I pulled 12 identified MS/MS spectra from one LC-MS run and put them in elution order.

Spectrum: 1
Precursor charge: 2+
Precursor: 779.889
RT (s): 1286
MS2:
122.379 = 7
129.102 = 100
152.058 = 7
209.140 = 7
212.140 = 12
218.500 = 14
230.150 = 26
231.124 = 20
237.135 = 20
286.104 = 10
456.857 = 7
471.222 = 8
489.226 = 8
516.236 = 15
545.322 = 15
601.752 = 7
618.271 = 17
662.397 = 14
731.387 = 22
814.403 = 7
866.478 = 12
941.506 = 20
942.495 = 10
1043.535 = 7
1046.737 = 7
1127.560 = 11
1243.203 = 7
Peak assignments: b3-H2O 286.104; b5-H2O 471.222; b5 489.226; y5 516.236; b6 618.271; int(PVTKHV) 662.397; b8 814.403; y9 941.506; b10 1043.535; y11 1127.560
Hits:
1. DSTKGEPVTKHVSSS | good
Protein: DUF895 domain membrane protein (NFIA_096820, A1DB20)
Order taken from the database: D1-K4, P7-V8, T9-K10, H11-S15

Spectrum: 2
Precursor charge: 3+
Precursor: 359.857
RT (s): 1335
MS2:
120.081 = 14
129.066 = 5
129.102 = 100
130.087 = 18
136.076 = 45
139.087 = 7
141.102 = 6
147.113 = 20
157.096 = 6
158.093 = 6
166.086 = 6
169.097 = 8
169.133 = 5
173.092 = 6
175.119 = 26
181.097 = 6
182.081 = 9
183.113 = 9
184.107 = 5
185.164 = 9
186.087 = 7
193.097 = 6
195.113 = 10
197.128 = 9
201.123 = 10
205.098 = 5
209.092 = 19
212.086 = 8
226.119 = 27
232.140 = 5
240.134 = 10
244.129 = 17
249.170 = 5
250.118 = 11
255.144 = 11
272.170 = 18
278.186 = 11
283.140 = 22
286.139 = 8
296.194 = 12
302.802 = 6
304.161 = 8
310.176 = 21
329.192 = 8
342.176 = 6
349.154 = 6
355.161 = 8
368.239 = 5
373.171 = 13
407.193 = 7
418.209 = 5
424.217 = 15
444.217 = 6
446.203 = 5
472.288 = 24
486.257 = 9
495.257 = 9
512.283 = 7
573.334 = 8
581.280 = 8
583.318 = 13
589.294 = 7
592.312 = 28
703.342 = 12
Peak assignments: y1-H2O 129.102; y1-NH3 130.087; imm Y 136.076; y1 147.113; a2 201.123; int(PAN) 283.140; y2 310.176; int(ANY) 349.154; int(DKE-H2O) 355.161; int(DKE) 373.171; y3-NH3 407.193; y3 424.217; int(PANY) 446.203; b4 486.257; y4 495.257; b5 583.318; y5 592.312; y6-H2O 703.342
Hits:
1. LDKEPANYK | firm
Order taken from the database: L1-E4

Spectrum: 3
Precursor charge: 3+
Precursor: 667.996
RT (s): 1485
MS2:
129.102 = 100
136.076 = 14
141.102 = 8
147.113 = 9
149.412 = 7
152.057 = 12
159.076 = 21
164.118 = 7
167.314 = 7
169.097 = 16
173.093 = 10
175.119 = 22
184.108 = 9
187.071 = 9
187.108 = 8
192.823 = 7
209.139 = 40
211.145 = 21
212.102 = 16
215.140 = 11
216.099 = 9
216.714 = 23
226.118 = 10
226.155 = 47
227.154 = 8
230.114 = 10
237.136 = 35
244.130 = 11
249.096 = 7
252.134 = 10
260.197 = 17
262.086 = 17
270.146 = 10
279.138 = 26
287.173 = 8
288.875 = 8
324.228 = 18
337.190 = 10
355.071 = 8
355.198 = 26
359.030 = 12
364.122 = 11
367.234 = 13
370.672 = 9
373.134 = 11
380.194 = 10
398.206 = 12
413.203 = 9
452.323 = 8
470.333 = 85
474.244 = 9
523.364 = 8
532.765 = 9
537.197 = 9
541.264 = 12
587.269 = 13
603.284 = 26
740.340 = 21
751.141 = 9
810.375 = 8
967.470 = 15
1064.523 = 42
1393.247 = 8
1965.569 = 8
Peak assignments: a2 159.076; y1 175.119; b2 187.071; y6++ 370.672; y4 474.244; y9++ 532.765; b5 541.264; y5 603.284; y6 740.340; y8 967.470; y9 1064.523
Hits:
1. DAPKEPATQPNLHENNAR | good
Order taken from the database: D1-A2, P3-E5, P6-Q9, N11-L12, N15-A17

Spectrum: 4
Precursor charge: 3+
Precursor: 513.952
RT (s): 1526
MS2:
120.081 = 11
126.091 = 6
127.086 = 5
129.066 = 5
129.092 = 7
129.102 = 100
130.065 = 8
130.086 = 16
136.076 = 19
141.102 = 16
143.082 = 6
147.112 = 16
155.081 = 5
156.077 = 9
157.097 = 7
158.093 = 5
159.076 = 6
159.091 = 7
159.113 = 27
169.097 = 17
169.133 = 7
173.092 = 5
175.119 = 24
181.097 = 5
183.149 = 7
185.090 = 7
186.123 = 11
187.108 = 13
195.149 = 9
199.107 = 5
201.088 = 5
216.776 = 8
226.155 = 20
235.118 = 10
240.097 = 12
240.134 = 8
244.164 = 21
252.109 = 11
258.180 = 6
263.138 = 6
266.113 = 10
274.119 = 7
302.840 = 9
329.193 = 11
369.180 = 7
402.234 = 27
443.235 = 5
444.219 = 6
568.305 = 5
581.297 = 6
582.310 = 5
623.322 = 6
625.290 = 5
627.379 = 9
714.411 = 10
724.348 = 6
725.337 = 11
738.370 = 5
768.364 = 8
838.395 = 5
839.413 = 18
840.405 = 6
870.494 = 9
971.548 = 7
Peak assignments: y1-H2O 129.102; y1-NH3 130.086; y1 147.112; a2 183.149; y4 402.234; y6 627.379; y7 714.411; y9 870.494; y10 971.548
Hits:
1. IPAAESTGVSPKPSAK | good
Order taken from the database: I1-S6, G8-V9, P11-K12, P13-A15

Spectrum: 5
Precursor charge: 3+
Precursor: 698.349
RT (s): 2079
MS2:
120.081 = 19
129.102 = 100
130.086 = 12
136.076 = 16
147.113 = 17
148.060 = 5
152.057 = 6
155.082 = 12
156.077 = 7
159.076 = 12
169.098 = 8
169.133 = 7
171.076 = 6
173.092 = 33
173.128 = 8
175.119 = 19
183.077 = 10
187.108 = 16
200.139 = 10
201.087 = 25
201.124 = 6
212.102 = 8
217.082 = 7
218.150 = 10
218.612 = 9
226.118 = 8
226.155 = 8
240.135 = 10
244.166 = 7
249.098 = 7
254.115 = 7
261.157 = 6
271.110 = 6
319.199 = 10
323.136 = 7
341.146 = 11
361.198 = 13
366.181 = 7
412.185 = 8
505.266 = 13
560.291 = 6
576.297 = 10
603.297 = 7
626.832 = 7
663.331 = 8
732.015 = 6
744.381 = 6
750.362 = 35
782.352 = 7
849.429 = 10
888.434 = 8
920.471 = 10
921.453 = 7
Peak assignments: y1-H2O 129.102; y1-NH3 130.086; y1 147.113; a2 173.092; b2-H2O 183.077; y2-H2O 200.139; b2 201.087; y2-NH3 201.124; y2 218.150; b3-H2O 254.115; y3 319.199; b4-H2O 341.146; b5-H2O 412.185; y5 505.266; y6 576.297; y7 663.331; y8 750.362; y9 849.429; y10 920.471
Hits:
1. EAASAAKEKASEAVSSAADTAK | good
Order taken from the database: E1-A2, A3-E12, A18-D19

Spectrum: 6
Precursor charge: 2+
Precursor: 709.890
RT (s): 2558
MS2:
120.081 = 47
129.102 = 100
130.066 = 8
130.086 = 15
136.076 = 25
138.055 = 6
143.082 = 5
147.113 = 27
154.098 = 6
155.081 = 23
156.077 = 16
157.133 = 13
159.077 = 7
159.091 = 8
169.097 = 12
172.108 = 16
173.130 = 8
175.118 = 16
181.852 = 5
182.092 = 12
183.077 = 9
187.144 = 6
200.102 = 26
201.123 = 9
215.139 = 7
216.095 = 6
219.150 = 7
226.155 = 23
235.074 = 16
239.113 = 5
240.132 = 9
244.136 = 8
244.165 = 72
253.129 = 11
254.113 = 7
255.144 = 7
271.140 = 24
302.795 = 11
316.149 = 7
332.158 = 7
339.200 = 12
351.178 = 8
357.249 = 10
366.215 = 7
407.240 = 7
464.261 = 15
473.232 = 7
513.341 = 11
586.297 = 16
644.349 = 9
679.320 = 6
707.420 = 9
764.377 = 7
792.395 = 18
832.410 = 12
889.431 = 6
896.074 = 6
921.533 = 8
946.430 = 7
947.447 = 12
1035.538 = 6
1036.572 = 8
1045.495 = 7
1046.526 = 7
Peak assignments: y1-H2O 129.102; y1-NH3 130.086; y1 147.113; a2 172.108; b2-H2O 182.092; b2-NH3 183.077; b2 200.102; y2-H2O 226.155; y2 244.165; b3-H2O 253.129; b3-NH3 254.113; b3 271.140; int(VGHG) 351.178; y3 357.249; b4-H2O 366.215; int(HGVL) 407.240; b10-H2O++ 473.232; y5 513.341; y7 707.420; b10-NH3 946.430
Hits:
1. QAAIDNVGHGVLPK | firm
Order taken from the database: Q1-A2, I4-V7, G8-H9, G10-V11

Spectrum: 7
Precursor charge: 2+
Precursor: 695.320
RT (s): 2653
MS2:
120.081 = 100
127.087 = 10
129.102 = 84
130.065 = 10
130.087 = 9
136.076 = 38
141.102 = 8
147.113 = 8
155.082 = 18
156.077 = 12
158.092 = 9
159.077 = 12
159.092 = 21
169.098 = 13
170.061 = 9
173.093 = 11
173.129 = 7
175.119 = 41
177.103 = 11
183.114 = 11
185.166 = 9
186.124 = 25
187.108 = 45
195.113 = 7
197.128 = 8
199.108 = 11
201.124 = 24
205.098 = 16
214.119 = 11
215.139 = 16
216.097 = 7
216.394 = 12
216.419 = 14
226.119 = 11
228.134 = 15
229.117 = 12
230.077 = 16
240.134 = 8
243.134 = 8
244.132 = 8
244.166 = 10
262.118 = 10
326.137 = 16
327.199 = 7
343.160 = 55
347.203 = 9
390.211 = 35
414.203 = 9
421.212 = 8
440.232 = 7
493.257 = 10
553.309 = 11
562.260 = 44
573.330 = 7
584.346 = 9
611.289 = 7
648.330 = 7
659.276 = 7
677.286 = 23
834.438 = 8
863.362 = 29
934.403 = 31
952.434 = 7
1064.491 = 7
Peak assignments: y1-NH3 158.092; imm W 159.092; y1 175.119; b2 228.134; b3-NH3 326.137; b3 343.160; y3 390.211; y5 562.260; y6-H2O 659.276; y6 677.286; y7 863.362; y8 934.403
Hits:
1. INDLAWDGDSQR | firm
Order taken from the database: I1-N2, G8-D9, S10-Q11

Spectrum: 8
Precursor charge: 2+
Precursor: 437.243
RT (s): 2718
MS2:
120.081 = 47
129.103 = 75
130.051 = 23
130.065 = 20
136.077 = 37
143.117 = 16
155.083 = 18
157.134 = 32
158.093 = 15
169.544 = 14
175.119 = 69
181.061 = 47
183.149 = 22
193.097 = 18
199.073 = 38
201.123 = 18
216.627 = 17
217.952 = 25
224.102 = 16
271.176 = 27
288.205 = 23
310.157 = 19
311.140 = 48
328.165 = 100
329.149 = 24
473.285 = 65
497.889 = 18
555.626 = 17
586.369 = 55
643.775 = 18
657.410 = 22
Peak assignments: b1 130.051; y1-NH3 158.093; y1 175.119; b2-H2O 199.073; y2-NH3 271.176; y2 288.205; y4 473.285; y5 586.369; y6 657.410
Hits:
1. (ac)-SSALNAIR | firm
Order taken from the database: N5-A6

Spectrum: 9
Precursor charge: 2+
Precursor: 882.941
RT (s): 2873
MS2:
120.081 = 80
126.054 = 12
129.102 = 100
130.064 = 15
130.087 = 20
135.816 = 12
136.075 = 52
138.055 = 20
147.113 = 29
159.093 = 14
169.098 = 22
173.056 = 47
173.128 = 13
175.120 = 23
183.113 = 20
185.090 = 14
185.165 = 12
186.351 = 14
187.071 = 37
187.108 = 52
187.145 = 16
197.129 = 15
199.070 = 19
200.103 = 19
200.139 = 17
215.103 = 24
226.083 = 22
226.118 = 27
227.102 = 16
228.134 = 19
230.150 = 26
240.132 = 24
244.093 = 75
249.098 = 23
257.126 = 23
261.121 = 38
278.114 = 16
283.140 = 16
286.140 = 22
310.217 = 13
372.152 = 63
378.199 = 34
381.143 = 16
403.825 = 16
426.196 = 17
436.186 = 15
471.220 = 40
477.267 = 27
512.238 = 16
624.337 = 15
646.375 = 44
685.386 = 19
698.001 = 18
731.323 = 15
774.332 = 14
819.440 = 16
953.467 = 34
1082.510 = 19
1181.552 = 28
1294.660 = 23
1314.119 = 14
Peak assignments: imm F 120.081; y1-H2O 129.102; y1-NH3 130.087; y1 147.113; b2 173.056; b3-H2O 226.083; b3 244.093; int(GAQ) 257.126; b4 372.152; y4 378.199; b5 471.220; y5 477.267; y6 624.337; y9 953.467; y10 1082.510; y12 1294.660
Hits:
1. DGAQVLVESNQFVGSSK | firm
Order taken from the database: D1-G2, L6-V7, S9-Q11, G14-S16

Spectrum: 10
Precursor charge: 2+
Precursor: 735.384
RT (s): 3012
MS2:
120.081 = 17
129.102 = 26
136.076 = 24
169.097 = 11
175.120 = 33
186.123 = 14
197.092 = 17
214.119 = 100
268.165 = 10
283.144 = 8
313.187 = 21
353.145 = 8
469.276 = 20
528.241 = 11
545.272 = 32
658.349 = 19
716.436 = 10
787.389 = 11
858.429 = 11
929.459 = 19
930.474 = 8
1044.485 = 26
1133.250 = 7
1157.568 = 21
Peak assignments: y1 175.120; a2 186.123; b2-NH3 197.092; b2 214.119; b3 313.187; y5-NH3 528.241; y5 545.272; y6 658.349; y7 787.389; y8 858.429; y9 929.459; y10 1044.485; y11 1157.568
Hits:
1. VNVLDAAELPSADR | firm
Order taken from the database: V1-N2, P10-D13

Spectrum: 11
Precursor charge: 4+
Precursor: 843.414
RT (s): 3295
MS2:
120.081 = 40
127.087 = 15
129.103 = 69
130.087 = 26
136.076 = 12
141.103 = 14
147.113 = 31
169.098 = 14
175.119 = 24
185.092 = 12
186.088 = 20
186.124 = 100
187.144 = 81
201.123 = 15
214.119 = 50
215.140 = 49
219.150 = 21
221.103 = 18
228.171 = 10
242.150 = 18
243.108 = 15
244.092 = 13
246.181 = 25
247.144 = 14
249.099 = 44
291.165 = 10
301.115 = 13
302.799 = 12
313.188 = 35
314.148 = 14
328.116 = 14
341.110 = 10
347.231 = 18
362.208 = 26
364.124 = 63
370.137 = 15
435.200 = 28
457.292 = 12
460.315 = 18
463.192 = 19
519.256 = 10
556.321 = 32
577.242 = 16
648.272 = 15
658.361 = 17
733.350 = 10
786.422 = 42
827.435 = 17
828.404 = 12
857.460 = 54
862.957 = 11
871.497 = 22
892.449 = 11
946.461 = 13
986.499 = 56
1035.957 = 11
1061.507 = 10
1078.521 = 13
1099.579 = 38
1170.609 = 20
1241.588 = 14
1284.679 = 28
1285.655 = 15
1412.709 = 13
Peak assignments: imm F 120.081; y1 175.119; a2 186.124; b2 214.119; int(GAI) 242.150; int(GAD) 244.092; int(ADN) 301.115; b3 313.188; int(QNA) 314.148; y4 457.292; y6 658.361; y8 786.422; y17++ 827.435; y9 857.460; y18++ 862.957; b9 946.461; y10 986.499; y11 1099.579; y12 1170.609; y13 1284.679; y14 1412.709
Hits:
1. NVVKDFGADNTGQNDAAGAIQNAIEAGASNGPKR | good
Order taken from the database: N1-V2, K4-D9, N10-A16, G18-I20, G27-A28, S29-N30, G31-K33

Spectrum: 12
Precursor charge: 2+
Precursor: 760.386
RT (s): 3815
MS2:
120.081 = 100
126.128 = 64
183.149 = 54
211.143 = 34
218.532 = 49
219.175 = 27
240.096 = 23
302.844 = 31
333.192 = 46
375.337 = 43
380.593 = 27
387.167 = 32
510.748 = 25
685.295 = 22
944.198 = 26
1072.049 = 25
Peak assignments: imm F 120.081; b2 240.096; y2 333.192; b3 387.167
Hits:
1. (pyro)-QQFPLVYDNVWK | good
Order taken from the database: Q1-Q2, P4-V10, W11-K12

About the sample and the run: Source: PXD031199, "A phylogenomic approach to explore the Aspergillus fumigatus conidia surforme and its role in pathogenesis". Conditions of this sample: material: conidial surface peptides (trypsin shaving); medium: potato dextrose agar. The proteins underwent trypsin digestion. Instrument used: Q Exactive HF.